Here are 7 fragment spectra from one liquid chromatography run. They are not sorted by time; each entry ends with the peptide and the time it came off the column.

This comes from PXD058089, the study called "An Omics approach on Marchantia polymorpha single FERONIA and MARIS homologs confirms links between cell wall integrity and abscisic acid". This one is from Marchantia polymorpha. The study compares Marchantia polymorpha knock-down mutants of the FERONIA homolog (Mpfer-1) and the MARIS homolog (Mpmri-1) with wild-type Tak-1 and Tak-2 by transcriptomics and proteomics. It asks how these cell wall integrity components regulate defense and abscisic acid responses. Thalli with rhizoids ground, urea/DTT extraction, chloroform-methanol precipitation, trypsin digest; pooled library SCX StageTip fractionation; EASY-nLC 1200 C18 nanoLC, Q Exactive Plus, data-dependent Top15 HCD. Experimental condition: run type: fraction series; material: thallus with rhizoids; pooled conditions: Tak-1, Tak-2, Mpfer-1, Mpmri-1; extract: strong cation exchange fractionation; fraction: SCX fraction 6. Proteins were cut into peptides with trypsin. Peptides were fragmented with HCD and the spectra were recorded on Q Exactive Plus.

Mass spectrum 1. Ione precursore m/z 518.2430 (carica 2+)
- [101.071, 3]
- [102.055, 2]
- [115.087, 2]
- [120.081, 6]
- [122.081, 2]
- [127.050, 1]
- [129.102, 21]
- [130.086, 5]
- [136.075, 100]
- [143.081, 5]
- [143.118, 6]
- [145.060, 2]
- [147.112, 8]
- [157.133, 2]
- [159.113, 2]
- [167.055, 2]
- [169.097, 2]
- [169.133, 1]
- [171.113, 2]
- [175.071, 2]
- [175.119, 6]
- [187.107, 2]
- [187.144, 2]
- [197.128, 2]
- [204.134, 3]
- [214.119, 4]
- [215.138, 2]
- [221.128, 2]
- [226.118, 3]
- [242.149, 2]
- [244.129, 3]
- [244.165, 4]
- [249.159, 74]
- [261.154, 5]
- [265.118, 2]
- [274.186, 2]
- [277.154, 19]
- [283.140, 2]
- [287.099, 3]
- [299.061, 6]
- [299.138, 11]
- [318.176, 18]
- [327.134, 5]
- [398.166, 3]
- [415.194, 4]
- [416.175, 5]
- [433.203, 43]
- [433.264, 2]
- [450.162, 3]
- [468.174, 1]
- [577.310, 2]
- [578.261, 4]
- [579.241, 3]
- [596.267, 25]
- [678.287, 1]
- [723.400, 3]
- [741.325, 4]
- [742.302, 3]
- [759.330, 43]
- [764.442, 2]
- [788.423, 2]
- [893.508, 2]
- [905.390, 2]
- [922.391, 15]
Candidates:
1) LYYYN[+0.9840]GNK	near certain
Fragment annotation: 147.112 y1, 261.154 y2, 318.176 y3, 433.203 y4, 596.267 y5, 759.330 y6, 922.391 y7, 277.154 b2, 129.102 y1-H2O, 130.086 y1-NH3, 244.129 y2-NH3, 415.194 y4-H2O, 416.175 y4-NH3, 579.241 y5-NH3, 742.302 y6-NH3, 249.159 a2, 287.099 int(N[+0.9840]GN), 299.138 int(YY-CO), 327.134 int(YY), 450.162 int(YN[+0.9840]GN), 136.075 immonium Y
RT (min): 40.5

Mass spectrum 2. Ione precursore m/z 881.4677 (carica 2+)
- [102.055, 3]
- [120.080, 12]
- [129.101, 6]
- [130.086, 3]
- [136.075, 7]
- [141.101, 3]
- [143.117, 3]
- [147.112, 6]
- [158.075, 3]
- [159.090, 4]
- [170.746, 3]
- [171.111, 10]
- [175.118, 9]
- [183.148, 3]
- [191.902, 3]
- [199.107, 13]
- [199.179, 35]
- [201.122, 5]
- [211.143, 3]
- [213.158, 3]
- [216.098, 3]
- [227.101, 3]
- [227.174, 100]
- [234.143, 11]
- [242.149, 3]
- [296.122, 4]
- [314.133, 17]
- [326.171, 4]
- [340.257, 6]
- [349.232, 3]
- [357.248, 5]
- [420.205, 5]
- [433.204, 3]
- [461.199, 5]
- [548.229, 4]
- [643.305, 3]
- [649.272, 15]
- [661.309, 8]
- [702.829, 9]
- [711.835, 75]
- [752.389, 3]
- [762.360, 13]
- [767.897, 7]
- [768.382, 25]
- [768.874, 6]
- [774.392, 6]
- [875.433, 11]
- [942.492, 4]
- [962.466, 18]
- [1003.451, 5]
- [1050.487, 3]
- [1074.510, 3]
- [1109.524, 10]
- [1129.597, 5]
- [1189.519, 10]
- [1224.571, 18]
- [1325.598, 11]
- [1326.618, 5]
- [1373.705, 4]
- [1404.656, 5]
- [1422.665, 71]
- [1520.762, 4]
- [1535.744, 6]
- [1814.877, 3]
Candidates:
1) LLIPTDFSLINDADSK	near certain
Fragment annotation: 147.112 y1, 234.143 y2, 420.205 y4, 649.272 y6, 762.360 y7, 875.433 y8, 962.466 y9, 1224.571 y11, 1325.598 y12, 1422.665 y13, 711.835 y13^2, 1535.744 y14, 768.382 y14^2, 227.174 b2, 340.257 b3, 129.101 y1-H2O, 130.086 y1-NH3, 1404.656 y13-H2O, 702.829 y13-H2O^2, 199.179 a2, 171.111 int(PT-CO), 183.148 int(IP-CO), 199.107 int(PT), 201.122 int(SL), 211.143 int(IP), 296.122 int(PTD-H2O), 314.133 int(PTD), 461.199 int(PTDF), 548.229 int(PTDFS), 661.309 int(PTDFSL), 120.080 immonium F
RT (min): 91.9

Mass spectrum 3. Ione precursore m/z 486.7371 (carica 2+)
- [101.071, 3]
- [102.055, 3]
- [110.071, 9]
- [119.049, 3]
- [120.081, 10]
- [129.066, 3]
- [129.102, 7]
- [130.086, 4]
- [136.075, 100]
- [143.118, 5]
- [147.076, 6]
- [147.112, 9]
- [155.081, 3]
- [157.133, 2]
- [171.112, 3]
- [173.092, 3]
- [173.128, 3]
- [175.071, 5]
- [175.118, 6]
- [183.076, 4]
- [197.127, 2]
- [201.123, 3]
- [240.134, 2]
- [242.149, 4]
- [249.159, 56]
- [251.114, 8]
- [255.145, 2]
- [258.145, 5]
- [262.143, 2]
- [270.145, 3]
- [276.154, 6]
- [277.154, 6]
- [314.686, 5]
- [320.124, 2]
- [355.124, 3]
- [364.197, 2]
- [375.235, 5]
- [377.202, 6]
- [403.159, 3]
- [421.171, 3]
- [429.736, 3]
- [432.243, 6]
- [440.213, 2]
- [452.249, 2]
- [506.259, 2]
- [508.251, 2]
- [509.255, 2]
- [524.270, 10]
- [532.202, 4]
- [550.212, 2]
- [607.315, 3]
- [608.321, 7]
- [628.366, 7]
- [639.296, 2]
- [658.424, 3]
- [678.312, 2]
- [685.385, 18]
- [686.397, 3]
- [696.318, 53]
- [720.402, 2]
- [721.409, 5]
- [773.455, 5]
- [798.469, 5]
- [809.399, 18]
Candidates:
1) YLGDFTEK	near certain
Fragment annotation: 147.112 y1, 276.154 y2, 377.202 y3, 524.270 y4, 639.296 y5, 696.318 y6, 809.399 y7, 277.154 b2, 129.102 y1-H2O, 130.086 y1-NH3, 258.145 y2-H2O, 506.259 y4-H2O, 678.312 y6-H2O, 249.159 a2, 143.118 int(LG-CO), 171.112 int(LG), 320.124 int(GDF), 421.171 int(GDFT), 102.055 immonium E, 120.081 immonium F, 136.075 immonium Y
RT (min): 50.5

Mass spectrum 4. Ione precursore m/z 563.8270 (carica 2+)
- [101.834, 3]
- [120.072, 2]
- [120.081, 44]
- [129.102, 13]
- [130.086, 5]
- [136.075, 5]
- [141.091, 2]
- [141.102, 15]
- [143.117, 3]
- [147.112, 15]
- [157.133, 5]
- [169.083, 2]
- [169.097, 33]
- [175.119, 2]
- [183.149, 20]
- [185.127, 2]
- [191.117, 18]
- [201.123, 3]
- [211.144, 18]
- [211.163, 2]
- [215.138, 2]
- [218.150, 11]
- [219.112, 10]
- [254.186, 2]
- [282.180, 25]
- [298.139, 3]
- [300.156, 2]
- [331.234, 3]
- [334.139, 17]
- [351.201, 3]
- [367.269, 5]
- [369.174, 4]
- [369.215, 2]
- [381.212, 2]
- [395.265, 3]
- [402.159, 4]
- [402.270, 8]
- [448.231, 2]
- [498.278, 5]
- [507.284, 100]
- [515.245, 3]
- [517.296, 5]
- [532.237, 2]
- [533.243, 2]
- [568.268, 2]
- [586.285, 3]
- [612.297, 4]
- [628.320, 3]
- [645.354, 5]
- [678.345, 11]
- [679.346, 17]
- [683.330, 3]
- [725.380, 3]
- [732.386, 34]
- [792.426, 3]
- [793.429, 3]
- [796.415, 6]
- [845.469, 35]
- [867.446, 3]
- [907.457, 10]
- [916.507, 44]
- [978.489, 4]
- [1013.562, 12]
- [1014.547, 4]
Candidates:
1) LPALSQDALAK	near certain
Fragment annotation: 147.112 y1, 218.150 y2, 331.234 y3, 402.270 y4, 517.296 y5, 645.354 y6, 732.386 y7, 845.469 y8, 916.507 y9, 1013.562 y10, 507.284 y10^2, 211.144 b2, 282.180 b3, 395.265 b4, 725.380 b7, 796.415 b8, 129.102 y1-H2O, 130.086 y1-NH3, 201.123 y2-NH3, 498.278 y10-H2O^2, 183.149 a2, 254.186 a3, 367.269 a4, 141.102 int(PA-CO), 157.133 int(AL-CO), 169.097 int(PA), 185.127 int(AL), 300.156 int(DAL), 369.215 int(PALS), 402.159 int(SQDA), 612.297 int(PALSQD)
RT (min): 63.0

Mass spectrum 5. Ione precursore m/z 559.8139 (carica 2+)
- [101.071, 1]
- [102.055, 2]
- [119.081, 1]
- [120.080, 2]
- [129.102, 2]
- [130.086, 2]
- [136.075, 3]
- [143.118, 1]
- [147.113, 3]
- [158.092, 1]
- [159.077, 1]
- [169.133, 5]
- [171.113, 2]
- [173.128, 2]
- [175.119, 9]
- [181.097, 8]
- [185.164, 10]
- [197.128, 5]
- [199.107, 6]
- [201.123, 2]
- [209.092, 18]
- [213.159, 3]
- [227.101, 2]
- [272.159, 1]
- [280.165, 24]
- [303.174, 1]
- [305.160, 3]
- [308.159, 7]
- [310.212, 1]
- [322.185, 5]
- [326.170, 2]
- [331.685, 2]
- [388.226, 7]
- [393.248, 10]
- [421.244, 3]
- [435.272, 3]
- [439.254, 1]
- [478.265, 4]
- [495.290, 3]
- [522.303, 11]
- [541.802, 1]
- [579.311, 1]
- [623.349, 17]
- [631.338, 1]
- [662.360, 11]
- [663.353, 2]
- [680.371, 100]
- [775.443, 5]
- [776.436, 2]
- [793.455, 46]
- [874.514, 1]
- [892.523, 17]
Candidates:
1) EPVLGTSLFR	near certain
Fragment annotation: 175.119 y1, 322.185 y2, 435.272 y3, 522.303 y4, 623.349 y5, 680.371 y6, 793.455 y7, 892.523 y8, 495.290 y9^2, 227.101 b2, 326.170 b3, 439.254 b4, 158.092 y1-NH3, 305.160 y2-NH3, 303.174 y5-H2O^2, 662.360 y6-H2O, 331.685 y6-H2O^2, 775.443 y7-H2O, 388.226 y7-H2O^2, 874.514 y8-H2O, 209.092 b2-H2O, 308.159 b3-H2O, 421.244 b4-H2O, 478.265 b5-H2O, 579.311 b6-H2O, 102.055 a1, 199.107 a2, 143.118 int(LG-CO), 159.077 int(GT), 169.133 int(PV-CO), 171.113 int(LG), 173.128 int(SL-CO), 185.164 int(VL-CO), 197.128 int(PV), 201.123 int(SL), 213.159 int(VL), 272.159 int(LGT), 310.212 int(PVL), 120.080 immonium F
RT (min): 79.0

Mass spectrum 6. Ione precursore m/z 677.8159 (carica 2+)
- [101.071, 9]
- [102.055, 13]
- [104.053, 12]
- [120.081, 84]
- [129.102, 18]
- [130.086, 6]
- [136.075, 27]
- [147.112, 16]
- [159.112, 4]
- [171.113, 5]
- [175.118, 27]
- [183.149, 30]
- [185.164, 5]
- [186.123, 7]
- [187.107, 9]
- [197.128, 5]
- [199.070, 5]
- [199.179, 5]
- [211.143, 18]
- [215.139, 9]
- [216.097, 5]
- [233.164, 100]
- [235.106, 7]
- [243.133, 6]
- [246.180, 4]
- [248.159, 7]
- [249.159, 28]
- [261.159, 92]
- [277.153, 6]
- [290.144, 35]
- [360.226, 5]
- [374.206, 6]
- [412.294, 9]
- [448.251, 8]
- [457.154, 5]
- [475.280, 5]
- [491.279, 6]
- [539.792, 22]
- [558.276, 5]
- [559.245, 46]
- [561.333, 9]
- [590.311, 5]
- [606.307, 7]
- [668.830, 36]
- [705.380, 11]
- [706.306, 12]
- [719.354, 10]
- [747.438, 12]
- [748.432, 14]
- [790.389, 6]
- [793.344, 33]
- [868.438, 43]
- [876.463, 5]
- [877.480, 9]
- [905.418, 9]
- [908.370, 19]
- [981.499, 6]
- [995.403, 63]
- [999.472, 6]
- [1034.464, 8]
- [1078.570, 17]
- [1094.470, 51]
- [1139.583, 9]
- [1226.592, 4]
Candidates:
1) FLVSDSFPGN[+0.9840]DR	near certain
Fragment annotation: 175.118 y1, 290.144 y2, 559.245 y5, 706.306 y6, 793.344 y7, 908.370 y8, 995.403 y9, 1094.470 y10, 261.159 b2, 360.226 b3, 233.164 a2, 159.112 int(VS-CO), 187.107 int(VS), 235.106 int(SF), 120.081 immonium F
RT (min): 75.4

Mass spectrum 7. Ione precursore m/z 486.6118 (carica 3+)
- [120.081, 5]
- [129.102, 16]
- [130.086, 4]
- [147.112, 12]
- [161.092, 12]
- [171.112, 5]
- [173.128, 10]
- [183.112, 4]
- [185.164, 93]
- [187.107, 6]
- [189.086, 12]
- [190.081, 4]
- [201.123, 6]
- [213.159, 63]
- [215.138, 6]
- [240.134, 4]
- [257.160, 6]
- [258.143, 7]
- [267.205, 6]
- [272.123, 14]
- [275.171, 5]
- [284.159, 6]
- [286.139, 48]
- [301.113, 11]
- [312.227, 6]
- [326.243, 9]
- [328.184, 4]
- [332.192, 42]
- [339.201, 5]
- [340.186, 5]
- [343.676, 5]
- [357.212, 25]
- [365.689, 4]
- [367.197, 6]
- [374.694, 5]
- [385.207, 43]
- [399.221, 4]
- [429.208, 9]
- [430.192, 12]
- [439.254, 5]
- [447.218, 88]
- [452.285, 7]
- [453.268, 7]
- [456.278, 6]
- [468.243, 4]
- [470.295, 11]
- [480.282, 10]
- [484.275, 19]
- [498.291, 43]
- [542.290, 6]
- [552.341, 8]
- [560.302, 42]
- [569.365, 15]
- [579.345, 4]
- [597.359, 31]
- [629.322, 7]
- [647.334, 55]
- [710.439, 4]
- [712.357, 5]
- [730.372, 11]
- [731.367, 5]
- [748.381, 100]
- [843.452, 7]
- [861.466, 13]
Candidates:
1) LVLGDVITSLN[+0.9840]GQK	near certain
Fragment annotation: 147.112 y1, 275.171 y2, 332.192 y3, 447.218 y4, 560.302 y5, 647.334 y6, 748.381 y7, 374.694 y7^2, 861.466 y8, 213.159 b2, 326.243 b3, 498.291 b5, 597.359 b6, 710.439 b7, 129.102 y1-H2O, 130.086 y1-NH3, 257.160 y2-H2O, 258.143 y2-NH3, 429.208 y4-H2O, 430.192 y4-NH3, 629.322 y6-H2O, 730.372 y7-H2O, 365.689 y7-H2O^2, 843.452 y8-H2O, 480.282 b5-H2O, 579.345 b6-H2O, 185.164 a2, 470.295 a5, 569.365 a6, 161.092 int(TS-CO), 171.112 int(LG), 173.128 int(SL-CO), 183.112 int(SL-H2O), 189.086 int(TS), 201.123 int(SL), 215.138 int(IT), 272.123 int(GDV), 286.139 int(LGD), 301.113 int(N[+0.9840]GQ), 328.184 int(DVI), 385.207 int(VLGD)
RT (min): 85.0